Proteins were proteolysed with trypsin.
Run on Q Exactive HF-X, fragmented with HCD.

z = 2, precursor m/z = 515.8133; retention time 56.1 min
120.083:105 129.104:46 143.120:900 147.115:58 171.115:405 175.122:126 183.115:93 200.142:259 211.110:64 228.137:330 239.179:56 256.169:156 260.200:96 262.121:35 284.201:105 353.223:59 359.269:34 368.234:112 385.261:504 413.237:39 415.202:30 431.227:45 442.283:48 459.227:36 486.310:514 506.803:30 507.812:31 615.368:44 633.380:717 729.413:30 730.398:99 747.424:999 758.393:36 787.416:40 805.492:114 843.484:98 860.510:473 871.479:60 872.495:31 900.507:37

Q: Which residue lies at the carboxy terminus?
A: Arginine, i.e. R.

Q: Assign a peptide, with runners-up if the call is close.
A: GILNFTPLR
Est. probability: 0.99

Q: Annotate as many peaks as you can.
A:
- 747.424: y6
- 143.120: a2
- 633.380: y5
- 486.310: y4
- 385.261: y3
- 860.510: y7
- 171.115: b2
- 228.137: int(LN)
- 200.142: int(LN-CO)
- 175.122: y1
- 368.234: y3-NH3
- 120.083: immonium F
- 284.201: b3
- 730.398: y6-NH3
- 843.484: y7-NH3
- 615.368: y5-H2O
- 262.121: int(NF)
- 506.803: p-H2O^2+
- 729.413: y6-H2O

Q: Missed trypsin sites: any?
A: No missed cleavages.